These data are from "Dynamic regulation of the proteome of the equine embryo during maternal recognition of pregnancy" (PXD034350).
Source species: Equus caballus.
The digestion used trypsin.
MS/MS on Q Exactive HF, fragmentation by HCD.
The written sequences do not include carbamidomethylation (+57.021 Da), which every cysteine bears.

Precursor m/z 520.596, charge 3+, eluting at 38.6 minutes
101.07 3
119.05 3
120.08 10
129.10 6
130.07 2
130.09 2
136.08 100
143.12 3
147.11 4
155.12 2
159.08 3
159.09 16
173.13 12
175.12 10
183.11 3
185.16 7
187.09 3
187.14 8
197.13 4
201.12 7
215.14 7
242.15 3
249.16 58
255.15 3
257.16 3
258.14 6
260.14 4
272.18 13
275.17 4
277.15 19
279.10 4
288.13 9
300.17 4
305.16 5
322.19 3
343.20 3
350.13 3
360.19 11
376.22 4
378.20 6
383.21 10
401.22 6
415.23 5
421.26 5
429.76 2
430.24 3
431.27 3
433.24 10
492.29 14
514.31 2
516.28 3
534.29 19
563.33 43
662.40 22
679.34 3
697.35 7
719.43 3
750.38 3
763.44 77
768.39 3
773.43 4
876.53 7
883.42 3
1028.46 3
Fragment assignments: 147.11 y1, 275.17 y2, 376.22 y3, 433.24 y4, 534.29 y5, 697.35 y6, 768.39 y7, 883.42 y8, 215.14 b2, 401.22 b3, 514.31 b4, 129.10 y1-18, 130.09 y1-17, 257.16 y2-18, 258.14 y2-17, 415.23 y4-18, 516.28 y5-18, 679.34 y6-18, 750.38 y7-18, 1028.46 y9-18, 197.13 b2-18, 383.21 b3-18, 187.14 a2, 350.13 int. YDA, 101.07 imm Q, 136.08 imm Y, 159.09 imm W
Proposed sequence: ITWIYDAYTGTQK
Confidence: firm
Runners-up: none found
PTMs: none; Elemental formula: C73H106N16O22; Calculated monoisotopic mass: 1558.7668 Da; Share of listed intensity explained: 38%; Bond coverage: 11 of 12; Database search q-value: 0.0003; Protein match: protein-glutamine gamma-glutamyltransferase (TGM3, F6YMM5); Protein's organism: Equus caballus; Neutral mass: 1558.766 Da; Residues whose order the peaks leave open: I1-T2
Looks chimeric with: YLTVAAVFR [z=2] - 175.12 y1, 277.15 b2, 322.19 y2, 378.20 b3, 421.26 y3, 492.29 y4, 563.33 y5, 662.40 y6, 763.44 y7, 876.53 y8